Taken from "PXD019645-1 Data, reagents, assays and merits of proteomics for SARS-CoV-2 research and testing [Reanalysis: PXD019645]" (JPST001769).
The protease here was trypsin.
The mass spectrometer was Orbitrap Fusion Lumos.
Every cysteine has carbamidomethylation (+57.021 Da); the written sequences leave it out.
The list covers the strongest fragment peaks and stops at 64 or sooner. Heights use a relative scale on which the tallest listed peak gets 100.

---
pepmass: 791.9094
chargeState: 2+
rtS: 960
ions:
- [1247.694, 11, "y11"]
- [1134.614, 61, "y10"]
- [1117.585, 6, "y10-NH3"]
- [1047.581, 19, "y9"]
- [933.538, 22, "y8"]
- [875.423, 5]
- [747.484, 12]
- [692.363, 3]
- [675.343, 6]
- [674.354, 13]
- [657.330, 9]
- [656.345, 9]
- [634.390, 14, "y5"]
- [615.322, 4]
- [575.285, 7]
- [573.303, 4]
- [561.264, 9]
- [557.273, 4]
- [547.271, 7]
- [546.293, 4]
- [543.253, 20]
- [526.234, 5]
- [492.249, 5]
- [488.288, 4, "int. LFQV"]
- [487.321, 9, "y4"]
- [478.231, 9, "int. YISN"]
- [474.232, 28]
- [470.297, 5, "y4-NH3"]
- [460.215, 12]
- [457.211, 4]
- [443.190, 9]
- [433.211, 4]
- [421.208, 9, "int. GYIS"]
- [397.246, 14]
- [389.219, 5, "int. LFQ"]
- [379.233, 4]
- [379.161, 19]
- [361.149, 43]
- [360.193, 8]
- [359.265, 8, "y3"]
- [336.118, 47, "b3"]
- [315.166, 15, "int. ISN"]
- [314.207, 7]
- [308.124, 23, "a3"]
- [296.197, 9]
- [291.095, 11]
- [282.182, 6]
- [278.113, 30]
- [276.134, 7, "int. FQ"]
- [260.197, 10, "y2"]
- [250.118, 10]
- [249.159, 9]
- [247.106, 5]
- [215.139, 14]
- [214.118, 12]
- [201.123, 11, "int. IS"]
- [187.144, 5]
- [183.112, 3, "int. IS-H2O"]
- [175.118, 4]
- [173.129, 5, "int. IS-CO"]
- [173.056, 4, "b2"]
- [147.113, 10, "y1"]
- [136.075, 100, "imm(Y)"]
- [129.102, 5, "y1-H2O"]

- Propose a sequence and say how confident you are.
  DGYISNGELFQVLK
Conf.: 99%

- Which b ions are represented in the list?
  b2 and b3.